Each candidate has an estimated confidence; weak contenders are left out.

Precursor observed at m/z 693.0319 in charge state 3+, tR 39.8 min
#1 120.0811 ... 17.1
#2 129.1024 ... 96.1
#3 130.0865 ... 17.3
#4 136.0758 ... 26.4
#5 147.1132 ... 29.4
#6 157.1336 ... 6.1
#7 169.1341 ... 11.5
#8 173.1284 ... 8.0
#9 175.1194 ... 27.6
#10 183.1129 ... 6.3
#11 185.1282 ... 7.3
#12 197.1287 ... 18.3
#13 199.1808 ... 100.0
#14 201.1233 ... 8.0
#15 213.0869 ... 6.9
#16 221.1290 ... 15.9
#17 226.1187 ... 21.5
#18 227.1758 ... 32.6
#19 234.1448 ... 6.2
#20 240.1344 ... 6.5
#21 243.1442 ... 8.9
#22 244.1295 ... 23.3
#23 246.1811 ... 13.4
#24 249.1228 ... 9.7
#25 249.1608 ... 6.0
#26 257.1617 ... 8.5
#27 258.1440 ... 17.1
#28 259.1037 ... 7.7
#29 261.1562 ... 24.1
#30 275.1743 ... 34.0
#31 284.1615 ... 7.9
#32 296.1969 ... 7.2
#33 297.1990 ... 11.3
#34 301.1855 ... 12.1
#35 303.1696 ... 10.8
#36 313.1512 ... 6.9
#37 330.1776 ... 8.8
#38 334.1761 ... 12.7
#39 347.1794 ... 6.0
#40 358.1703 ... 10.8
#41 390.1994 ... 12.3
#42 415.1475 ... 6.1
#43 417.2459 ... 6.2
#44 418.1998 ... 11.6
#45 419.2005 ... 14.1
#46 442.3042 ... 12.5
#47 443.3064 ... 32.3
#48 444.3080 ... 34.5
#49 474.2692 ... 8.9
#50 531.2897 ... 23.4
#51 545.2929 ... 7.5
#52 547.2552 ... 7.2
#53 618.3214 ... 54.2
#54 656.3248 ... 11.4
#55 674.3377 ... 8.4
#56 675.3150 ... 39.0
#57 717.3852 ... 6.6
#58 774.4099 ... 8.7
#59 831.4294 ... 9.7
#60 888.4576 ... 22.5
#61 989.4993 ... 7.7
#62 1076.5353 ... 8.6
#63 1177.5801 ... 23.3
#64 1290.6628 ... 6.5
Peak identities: 147.1132 y(1), 261.1562 y(2), 417.2459 y(4), 474.2692 y(5), 531.2897 y(6), 618.3214 y(7), 717.3852 y(8), 774.4099 y(9), 831.4294 y(10), 888.4576 y(11), 989.4993 y(12), 1076.5353 y(13), 1177.5801 y(14), 1290.6628 y(15), 227.1758 b(2), 129.1024 y(1)-H2O, 130.0865 y(1)-NH3, 243.1442 y(2)-H2O, 244.1295 y(2)-NH3, 199.1808 a(2), 259.1037 int. SGGG
ID: IIETSDKITSTGGGVSGGGVNK
Estimated confidence: firm
Modified residues: none | Molecular formula: C86H149N25O34 | Error: +1.9 ppm | Explained intensity: 48% | Backbone bonds with an ion: 15 of 21 | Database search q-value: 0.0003 | Measured neutral mass: 2076.074 Da | Order not fixed by the main ion series: E3-K7, G19-V20

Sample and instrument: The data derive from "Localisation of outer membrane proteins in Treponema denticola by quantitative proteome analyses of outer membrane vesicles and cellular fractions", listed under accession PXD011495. The sample material stems from Treponema denticola ATCC 35405. Proteolysis: trypsin. Instrument = Q Exactive; fragmentation = HCD.